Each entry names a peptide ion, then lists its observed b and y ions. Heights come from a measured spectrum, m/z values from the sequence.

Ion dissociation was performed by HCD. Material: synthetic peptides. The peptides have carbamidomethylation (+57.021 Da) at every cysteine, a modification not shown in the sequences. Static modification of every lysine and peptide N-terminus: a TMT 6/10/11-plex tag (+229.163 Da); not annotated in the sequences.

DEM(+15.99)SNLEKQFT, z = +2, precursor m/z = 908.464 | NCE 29
1) m/z 848.934, Int. 999 [b10 2+]
2) m/z 775.400, Int. 892 [b9 2+]
3) m/z 345.197, Int. 868 [b1]
4) m/z 474.240, Int. 630 [b2]
5) m/z 752.450, Int. 583 [y4]
6) m/z 711.371, Int. 440 [b8 2+]
7) m/z 881.493, Int. 238 [y5]
8) m/z 1195.652, Int. 214 [y8]
9) m/z 1064.477, Int. 178 [b7]
10) m/z 1108.620, Int. 166 [y7]
11) m/z 935.434, Int. 119 [b6]
12) m/z 822.350, Int. 107 [b5]
13) m/z 994.577, Int. 107 [y6]
14) m/z 621.275, Int. 95 [b3]
15) m/z 1342.687, Int. 59 [y9]
16) m/z 708.307, Int. 48 [b4]
17) m/z 120.066, Int. 24 [y1]

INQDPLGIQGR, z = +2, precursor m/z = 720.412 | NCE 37
1) m/z 740.441, Int. 999 [y7]
2) m/z 700.383, Int. 599 [b4]
3) m/z 343.254, Int. 140 [b1]
4) m/z 967.541, Int. 110 [b7]
5) m/z 1097.570, Int. 80 [y10]
6) m/z 175.119, Int. 70 [y1]
7) m/z 457.297, Int. 70 [b2]
8) m/z 585.356, Int. 60 [b3]
9) m/z 530.305, Int. 40 [y5]
10) m/z 910.520, Int. 40 [b6]
11) m/z 232.140, Int. 30 [y2]
12) m/z 360.199, Int. 30 [y3]
13) m/z 1080.625, Int. 30 [b8]
14) m/z 797.435, Int. 20 [b5]
15) m/z 855.468, Int. 20 [y8]
16) m/z 983.527, Int. 20 [y9]
17) m/z 473.283, Int. 10 [y4]

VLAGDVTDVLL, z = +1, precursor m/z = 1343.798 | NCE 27
1) m/z 1099.620, Int. 999 [b9]
2) m/z 1000.551, Int. 909 [b8]
3) m/z 1212.704, Int. 799 [b10]
4) m/z 685.408, Int. 669 [b5]
5) m/z 784.477, Int. 440 [b6]
6) m/z 513.360, Int. 310 [b3]
7) m/z 885.524, Int. 250 [b7]
8) m/z 442.323, Int. 240 [b2]
9) m/z 329.239, Int. 200 [b1]
10) m/z 570.381, Int. 90 [b4]
11) m/z 1015.567, Int. 40 [y10]

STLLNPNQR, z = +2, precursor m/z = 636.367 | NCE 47
1) m/z 531.334, Int. 999 [b3]
2) m/z 418.250, Int. 899 [b2]
3) m/z 175.119, Int. 809 [y1]
4) m/z 317.202, Int. 490 [b1]
5) m/z 644.418, Int. 440 [b4]
6) m/z 514.273, Int. 320 [y4]
7) m/z 758.461, Int. 270 [b5]
8) m/z 303.178, Int. 210 [y2]
9) m/z 628.316, Int. 100 [y5]
10) m/z 741.400, Int. 70 [y6]
11) m/z 854.484, Int. 40 [y7]
12) m/z 955.532, Int. 40 [y8]
13) m/z 417.220, Int. 20 [y3]

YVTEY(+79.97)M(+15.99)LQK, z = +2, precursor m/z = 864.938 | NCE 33
1) m/z 393.234, Int. 999 [b1]
2) m/z 492.302, Int. 819 [b2]
3) m/z 376.276, Int. 709 [y1]
4) m/z 504.334, Int. 280 [y2]
5) m/z 722.392, Int. 260 [b4]
6) m/z 593.350, Int. 220 [b3]
7) m/z 617.418, Int. 160 [y3]
8) m/z 965.422, Int. 110 [b5]
9) m/z 1237.574, Int. 80 [y7]
10) m/z 1336.642, Int. 50 [y8]
11) m/z 1007.483, Int. 40 [y5]
12) m/z 1353.600, Int. 40 [b8]
13) m/z 764.454, Int. 30 [y4]
14) m/z 1112.457, Int. 30 [b6]
15) m/z 1225.541, Int. 30 [b7]
16) m/z 1136.526, Int. 20 [y6]

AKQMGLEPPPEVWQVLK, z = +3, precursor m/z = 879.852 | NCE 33
1) m/z 657.386, Int. 999 [b8 2+]
2) m/z 608.860, Int. 959 [b7 2+]
3) m/z 1216.712, Int. 939 [b7]
4) m/z 489.360, Int. 719 [y2]
5) m/z 487.797, Int. 699 [b5 2+]
6) m/z 376.276, Int. 659 [y1]
7) m/z 662.895, Int. 609 [y9 2+]
8) m/z 902.566, Int. 569 [y5]
9) m/z 588.428, Int. 549 [y3]
10) m/z 544.339, Int. 509 [b6 2+]
11) m/z 1087.670, Int. 440 [b6]
12) m/z 716.487, Int. 420 [y4]
13) m/z 1227.730, Int. 370 [y8]
14) m/z 974.586, Int. 360 [b5]
15) m/z 1324.783, Int. 260 [y9]
16) m/z 711.421, Int. 240 [y10 2+]
17) m/z 459.286, Int. 190 [b4 2+]
18) m/z 786.524, Int. 190 [b3]
19) m/z 1001.635, Int. 170 [y6]
20) m/z 393.766, Int. 150 [b3 2+]
21) m/z 917.564, Int. 140 [b4]
22) m/z 1421.835, Int. 140 [y10]
23) m/z 818.960, Int. 100 [b11 2+]
24) m/z 1130.677, Int. 90 [y7]
25) m/z 301.207, Int. 80 [b1]
26) m/z 1313.765, Int. 80 [b8]
27) m/z 868.495, Int. 60 [b12 2+]
28) m/z 614.369, Int. 50 [y8 2+]
29) m/z 329.736, Int. 40 [b2 2+]
30) m/z 705.913, Int. 40 [b9 2+]
31) m/z 501.321, Int. 20 [y6 2+]
32) m/z 961.534, Int. 20 [b13 2+]
33) m/z 1025.563, Int. 20 [b14 2+]
34) m/z 1636.913, Int. 20 [b11]
35) m/z 1735.982, Int. 20 [b12]

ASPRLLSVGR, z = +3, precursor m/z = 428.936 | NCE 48
1) m/z 388.239, Int. 999 [b2]
2) m/z 175.119, Int. 599 [y1]
3) m/z 301.207, Int. 519 [b1]
4) m/z 418.241, Int. 450 [y4]
5) m/z 531.325, Int. 330 [y5]
6) m/z 321.200, Int. 300 [b4 2+]
7) m/z 644.409, Int. 230 [y6]
8) m/z 232.140, Int. 150 [y2]
9) m/z 331.209, Int. 140 [y3]
10) m/z 477.800, Int. 60 [b7 2+]
11) m/z 377.742, Int. 50 [b5 2+]
12) m/z 434.284, Int. 50 [b6 2+]
13) m/z 449.285, Int. 50 [y8 2+]
14) m/z 492.801, Int. 20 [y9 2+]